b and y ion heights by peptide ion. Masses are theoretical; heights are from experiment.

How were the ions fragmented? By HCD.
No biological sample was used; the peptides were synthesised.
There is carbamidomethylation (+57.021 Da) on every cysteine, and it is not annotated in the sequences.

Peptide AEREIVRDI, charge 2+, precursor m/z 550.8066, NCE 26
132.102	4	y1
201.087	8	b2
247.129	8	y2
357.188	12	b3
403.230	8	y3
427.746	32	b7++
450.767	44	y7++
485.259	100	b8++
486.231	4	b4
615.382	8	y5
698.383	12	b6
744.425	12	y6

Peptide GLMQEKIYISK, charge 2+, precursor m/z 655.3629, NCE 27
147.113	21	y1
171.113	14	b2
234.145	63	y2
302.153	8	b3
347.229	14	y3
430.212	5	b4
482.252	2	b8++
504.790	13	y8++
510.292	23	y4
538.794	1	b9++
559.254	10	b5
570.310	100	y9++
582.310	1	b10++
623.376	16	y5
626.852	14	y10++
687.349	5	b6
751.471	22	y6
800.433	25	b7
880.514	37	y7
963.497	31	b8
1008.572	37	y8
1076.581	32	b9
1139.613	24	y9
1163.613	12	b10

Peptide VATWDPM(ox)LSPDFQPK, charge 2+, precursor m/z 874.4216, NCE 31
147.113	4	y1
171.113	28	b2
244.166	60	y2
272.160	33	b3
372.224	5	y3
458.240	5	b4
519.293	27	y4
573.267	16	b5
588.292	78	y10++
634.320	4	y5
731.372	69	y6
817.355	3	b7
818.404	40	y7
930.439	3	b8
931.488	26	y8
1017.471	3	b9
1078.524	10	y9
1175.577	100	y10
1290.604	24	y11

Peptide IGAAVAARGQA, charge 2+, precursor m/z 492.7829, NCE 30
171.113	39	b2
242.150	42	b3
313.187	22	b4
336.693	7	y7++
412.255	8	b5
431.236	6	y4
502.273	30	y5
573.310	100	y6
672.379	55	y7
710.431	2	b8
743.416	34	y8
814.453	20	y9
871.474	46	y10

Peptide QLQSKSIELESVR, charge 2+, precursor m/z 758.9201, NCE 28
175.119	18	y1
242.150	29	b2
361.219	18	y3
370.208	24	b3
603.346	24	y5
638.349	35	y11++
694.891	24	y12++
732.389	35	y6
845.473	29	y7
932.505	100	y8
1060.600	24	y9
1147.632	47	y10
1275.690	35	y11

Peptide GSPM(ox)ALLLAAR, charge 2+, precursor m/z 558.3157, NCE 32
145.061	1	b2
175.119	4	y1
246.156	3	y2
317.193	8	y3
430.277	14	y4
437.763	2	y8++
460.186	1	b5
486.289	100	y9++
529.805	1	y10++
543.361	22	y5
656.445	16	y6
727.482	32	y7
874.518	11	y8
971.571	2	y9

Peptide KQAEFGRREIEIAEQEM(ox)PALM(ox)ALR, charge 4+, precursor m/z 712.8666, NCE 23
175.119	3	y1
288.203	1	y2
310.183	2	y5++
359.240	2	y3
394.228	38	y7++
467.746	12	y8++
506.276	6	y4
532.267	2	y9++
553.293	1	b14+++
595.980	9	b15+++
619.360	15	y5
638.994	41	b16+++
688.006	100	b17+++
690.397	5	y6
720.357	2	b18+++
744.036	8	b19+++
764.915	2	b13++
781.730	2	b20+++
787.449	67	y7
829.436	8	b14++
893.466	13	b15++
907.455	1	y23+++
934.485	4	y8
957.987	25	b16++
1031.505	18	b17++